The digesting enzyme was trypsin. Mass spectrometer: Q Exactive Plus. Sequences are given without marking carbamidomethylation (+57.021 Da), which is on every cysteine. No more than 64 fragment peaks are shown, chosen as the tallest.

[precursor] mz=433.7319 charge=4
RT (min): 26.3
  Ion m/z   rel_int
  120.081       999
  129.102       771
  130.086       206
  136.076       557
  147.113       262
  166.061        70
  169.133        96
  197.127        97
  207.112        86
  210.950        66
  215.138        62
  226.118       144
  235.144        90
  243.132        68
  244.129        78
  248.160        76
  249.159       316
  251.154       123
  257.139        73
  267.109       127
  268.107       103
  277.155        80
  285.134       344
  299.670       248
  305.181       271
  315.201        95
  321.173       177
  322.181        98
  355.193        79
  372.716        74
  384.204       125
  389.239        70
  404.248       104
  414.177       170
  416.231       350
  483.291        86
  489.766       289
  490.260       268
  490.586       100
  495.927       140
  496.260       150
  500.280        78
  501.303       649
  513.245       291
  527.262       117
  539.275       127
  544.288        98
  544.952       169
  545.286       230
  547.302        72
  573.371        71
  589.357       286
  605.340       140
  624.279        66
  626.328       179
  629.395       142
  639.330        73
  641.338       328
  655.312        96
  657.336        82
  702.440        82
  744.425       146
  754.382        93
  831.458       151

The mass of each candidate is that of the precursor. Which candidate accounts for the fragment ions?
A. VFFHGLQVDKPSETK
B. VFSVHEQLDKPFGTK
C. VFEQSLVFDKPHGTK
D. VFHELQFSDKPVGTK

VFHELQFSDKPVGTK, listed as D. b and y ions matched: 4 for A, 5 for B, 5 for C and 19 for D.

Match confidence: 99%
Explained peaks: imm(F) (120.081), y1-H2O (129.102), y1-NH3 (130.086), y1 (147.113), int(PV-CO) (169.133), int(PV) (197.127), int(EL-CO) (215.138), int(EL) (243.132), int(DK) (244.129), y2 (248.160), y5²⁺ (251.154), int(FH-CO) (257.139), int(HE) (267.109), int(FH) (285.134), y3 (305.181), y6²⁺ (315.201), y7²⁺ (372.716), b3 (384.204), y4 (404.248), int(FHE) (414.177), y8²⁺ (416.231), y5-H2O (483.291), y9²⁺ (489.766), y13³⁺ (495.927), y13³⁺ isotope (496.260), y5 (501.303), b4 (513.245), int(FHEL) (527.262), y14³⁺ (544.952), y10-NH3²⁺ (545.286), b5 (626.328), y6 (629.395), y7 (744.425), b6 (754.382), y8 (831.458)